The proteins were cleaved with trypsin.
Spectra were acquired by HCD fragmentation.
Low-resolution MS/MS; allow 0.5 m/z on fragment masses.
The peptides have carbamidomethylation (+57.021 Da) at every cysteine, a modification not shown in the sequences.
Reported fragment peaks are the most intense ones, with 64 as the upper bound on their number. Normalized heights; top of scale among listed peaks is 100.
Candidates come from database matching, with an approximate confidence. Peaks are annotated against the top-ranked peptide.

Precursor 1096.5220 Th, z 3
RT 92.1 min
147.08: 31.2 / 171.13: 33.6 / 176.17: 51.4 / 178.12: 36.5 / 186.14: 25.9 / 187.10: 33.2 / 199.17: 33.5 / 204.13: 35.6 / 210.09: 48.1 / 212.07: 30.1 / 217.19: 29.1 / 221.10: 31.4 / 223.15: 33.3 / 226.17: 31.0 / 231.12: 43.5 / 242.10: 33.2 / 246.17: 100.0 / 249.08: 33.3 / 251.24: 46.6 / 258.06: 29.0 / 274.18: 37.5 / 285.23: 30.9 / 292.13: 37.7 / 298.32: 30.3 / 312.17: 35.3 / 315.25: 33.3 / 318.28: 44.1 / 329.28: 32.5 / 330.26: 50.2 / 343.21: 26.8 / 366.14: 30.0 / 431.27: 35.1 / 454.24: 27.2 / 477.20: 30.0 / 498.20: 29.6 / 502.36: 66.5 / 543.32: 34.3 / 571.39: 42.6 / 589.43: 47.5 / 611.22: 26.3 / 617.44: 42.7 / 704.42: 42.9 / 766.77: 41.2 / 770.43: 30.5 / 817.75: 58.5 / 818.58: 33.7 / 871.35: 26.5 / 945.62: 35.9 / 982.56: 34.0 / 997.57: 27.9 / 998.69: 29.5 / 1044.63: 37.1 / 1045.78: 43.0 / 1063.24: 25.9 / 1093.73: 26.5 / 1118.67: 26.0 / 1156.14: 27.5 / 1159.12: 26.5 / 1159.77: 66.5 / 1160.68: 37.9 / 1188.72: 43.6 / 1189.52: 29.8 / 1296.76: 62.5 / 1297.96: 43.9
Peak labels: y1 = 147.08, y2 = 246.17, y4 = 431.27, y5 = 502.36, y6 = 617.44, y7 = 704.42, y9 = 945.62, y10 = 1044.63, y11 = 1159.77, y12 = 1296.76, y21++ = 1159.12, b3-H2O = 318.28, y11 M+1 = 1160.68, y12 M+1 = 1297.96
Peptide candidates:
1. FTSASYQEGGNFISEM(+15.99)IIHDVQLSDAGQVK (prob. 90%)
Matched intensity: 28%
Precursor neutral mass: 3286.544 Da